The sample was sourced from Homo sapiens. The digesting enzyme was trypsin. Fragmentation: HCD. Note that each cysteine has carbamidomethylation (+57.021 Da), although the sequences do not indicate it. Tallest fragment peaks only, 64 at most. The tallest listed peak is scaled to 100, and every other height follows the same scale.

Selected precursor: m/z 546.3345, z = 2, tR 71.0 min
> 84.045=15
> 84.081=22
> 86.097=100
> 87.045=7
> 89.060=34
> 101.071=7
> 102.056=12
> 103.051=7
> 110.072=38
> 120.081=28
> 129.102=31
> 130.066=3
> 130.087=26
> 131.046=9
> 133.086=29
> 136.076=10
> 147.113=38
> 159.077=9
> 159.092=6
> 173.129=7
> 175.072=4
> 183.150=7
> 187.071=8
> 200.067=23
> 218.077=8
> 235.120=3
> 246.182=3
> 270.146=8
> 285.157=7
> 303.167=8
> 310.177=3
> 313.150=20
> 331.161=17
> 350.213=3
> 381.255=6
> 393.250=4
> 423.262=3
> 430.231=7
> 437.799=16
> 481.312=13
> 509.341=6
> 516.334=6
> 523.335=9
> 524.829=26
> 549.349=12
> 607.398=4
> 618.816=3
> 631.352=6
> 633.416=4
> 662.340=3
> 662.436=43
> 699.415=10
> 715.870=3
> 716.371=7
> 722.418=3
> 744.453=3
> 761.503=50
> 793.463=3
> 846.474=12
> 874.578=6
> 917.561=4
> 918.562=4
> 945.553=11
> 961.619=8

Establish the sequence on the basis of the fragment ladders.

Precursor neutral mass is 1090.654 Da (m/z 546.3345, charge state 2+).

y-ion series, C-terminus onward, starting at 19.018 (water plus a proton):
y1 147.113: +128.095 = K
y2 246.182: +99.069 = V
y3 393.250: +147.068 = F
y4 549.349: +156.099 = R
y5 662.436: +113.087 = L/I
y6 761.503: +99.067 = V
y8 961.619: +200.116 = a gap that may be L/I + S, or T + V (this step gives no order)
Gap between the last y ion and the whole peptide (MH+): 130.04 = S with the terminal +43.01

From the N-terminus, the b series, with one proton (1.007) as its origin:
b1 131.046: +130.039 = S with the terminal +43.01
b2 218.077: +87.031 = S
b3 331.161: +113.084 = L/I
b4 430.231: +99.070 = V
b6 699.415: +269.184 = a gap that may be L/I + R (this step gives no order)
b8 945.553: +246.138 = a gap that may be F + V (this step gives no order)
Final b -> MH+ less water: 128.10 = K

Matched to [Carbamyl]-SSLVLRFVK, 1090.650 Da calc. The steps do not tell L from I, so the letters chosen there are not shown by the ladders.

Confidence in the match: confident
Annotated peaks: 147.113 -> y1; 246.182 -> y2; 393.250 -> y3; 549.349 -> y4; 662.436 -> y5; 761.503 -> y6; 381.255 -> y6++; 437.799 -> y7++; 961.619 -> y8; 481.312 -> y8++; 131.046 -> b1; 218.077 -> b2; 331.161 -> b3; 430.231 -> b4; 699.415 -> b6; 350.213 -> b6++; 945.553 -> b8; 129.102 -> y1-H2O; 130.087 -> y1-NH3; 200.067 -> b2-H2O; 313.150 -> b3-H2O; 103.051 -> a1; 303.167 -> a3; 917.561 -> a8; 84.081 -> imm. K-NH3; 86.097 -> imm. L/I; 120.081 -> imm. F; 918.562 -> a8 isotope